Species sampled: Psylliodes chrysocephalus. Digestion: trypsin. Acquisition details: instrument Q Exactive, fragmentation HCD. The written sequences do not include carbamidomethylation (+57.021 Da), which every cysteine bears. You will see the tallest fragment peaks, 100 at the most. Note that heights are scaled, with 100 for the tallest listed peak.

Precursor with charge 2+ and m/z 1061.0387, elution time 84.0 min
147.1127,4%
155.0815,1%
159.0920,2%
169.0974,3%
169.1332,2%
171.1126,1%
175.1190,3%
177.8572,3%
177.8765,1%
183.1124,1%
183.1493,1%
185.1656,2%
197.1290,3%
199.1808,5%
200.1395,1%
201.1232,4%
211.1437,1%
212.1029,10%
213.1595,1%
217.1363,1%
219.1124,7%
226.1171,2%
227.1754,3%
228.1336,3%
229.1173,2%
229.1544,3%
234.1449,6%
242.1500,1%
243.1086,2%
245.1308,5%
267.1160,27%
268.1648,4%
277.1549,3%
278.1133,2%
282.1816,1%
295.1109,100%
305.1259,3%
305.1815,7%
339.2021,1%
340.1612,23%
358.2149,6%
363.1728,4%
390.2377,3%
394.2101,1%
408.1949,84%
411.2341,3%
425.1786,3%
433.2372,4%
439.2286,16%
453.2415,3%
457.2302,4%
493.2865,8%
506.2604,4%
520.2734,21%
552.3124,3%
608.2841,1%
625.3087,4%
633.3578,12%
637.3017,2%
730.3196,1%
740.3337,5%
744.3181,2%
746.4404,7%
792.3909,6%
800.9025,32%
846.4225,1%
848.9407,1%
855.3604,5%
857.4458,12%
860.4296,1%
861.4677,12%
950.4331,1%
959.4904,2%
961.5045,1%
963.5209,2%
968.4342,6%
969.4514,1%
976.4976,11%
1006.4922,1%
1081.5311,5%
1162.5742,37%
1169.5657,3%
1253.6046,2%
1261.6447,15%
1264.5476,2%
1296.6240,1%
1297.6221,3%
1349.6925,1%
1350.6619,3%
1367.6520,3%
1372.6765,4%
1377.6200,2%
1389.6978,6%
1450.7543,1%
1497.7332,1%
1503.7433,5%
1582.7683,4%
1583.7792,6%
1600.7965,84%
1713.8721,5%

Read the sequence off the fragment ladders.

Precursor record: m/z 1061.0387 | charge 2+ | neutral mass 2120.063 Da.

The y series is read from the C-terminus and starts from water plus a proton (19.018):
y1 147.1127: +128.0949 = K
y2 234.1449: +87.0322 = S
y3 305.1815: +71.0366 = A
y4 433.2372: +128.0557 = Q
y5 520.2734: +87.0362 = S
y6 633.3578: +113.0844 = L/I
y7 746.4404: +113.0826 = L/I
y8 861.4677: +115.0273 = D
y9 976.4976: +115.0299 = D
y10 1162.5742: +186.0766 = W
y11 1261.6447: +99.0705 = V
y12 1389.6978: +128.0531 = Q
y13 1503.7433: +114.0455 = N
y14 1600.7965: +97.0532 = P
y15 1713.8721: +113.0756 = L/I
What is left from the last y ion to MH+: 407.20 = a gap, not read here

The b series is read from the N-terminus and starts from a proton (1.007):
b2 295.1109: +294.1036 = tentatively F + M(+15.99), or M + Y, order unknown
b3 408.1949: +113.0840 = L/I
b(n) 860.4296: +452.2347 = a gap, not read here

The steps fix [gap 294.1036]LLPNQVWDDLLSQASK, where a mass stands for residues that they leave open. I and L are not distinguished.

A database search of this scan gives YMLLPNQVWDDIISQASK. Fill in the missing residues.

Gap 294.1036 -> YM (294.104)
Whole peptide: calculated 2120.061 Da, measured 2120.063.

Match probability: 0.99
Ions assigned:
- b2, 295.1109
- y14, 1600.7965
- b3, 408.1949
- y10, 1162.5742
- y14 2+, 800.9025
- a2, 267.1160
- int(PNQ), 340.1612
- y5, 520.2734
- int(PNQV), 439.2286
- y11, 1261.6447
- y15 2+, 857.4458
- y6, 633.3578
- y8, 861.4677
- y9, 976.4976
- int(PN), 212.1029
- y7, 746.4404
- y3, 305.1815
- b13-H2O, 1583.7792
- y14-NH3 2+, 792.3909
- y12, 1389.6978
- y2, 234.1449
- int(MLL), 358.2149
- int(PNQVWD), 740.3337
- int(ML), 245.1308
- y15, 1713.8721
- int(LL-CO), 199.1808
- y13, 1503.7433
- int(IS), 201.1232
- y4, 433.2372
- y12-NH3, 1372.6765
- int(DDII), 457.2302
- int(PNQVW), 625.3087
- y1, 147.1127
- int(QV), 228.1336
- int(LL), 227.1754
- immonium W, 159.0920
- int(DI), 229.1173
- int(NQ), 243.1086
- int(IS-H2O), 183.1124
- int(ML-CO), 217.1363
- int(LP-CO), 183.1493
- b7, 860.4296
- int(QV-CO), 200.1395
- int(LP), 211.1437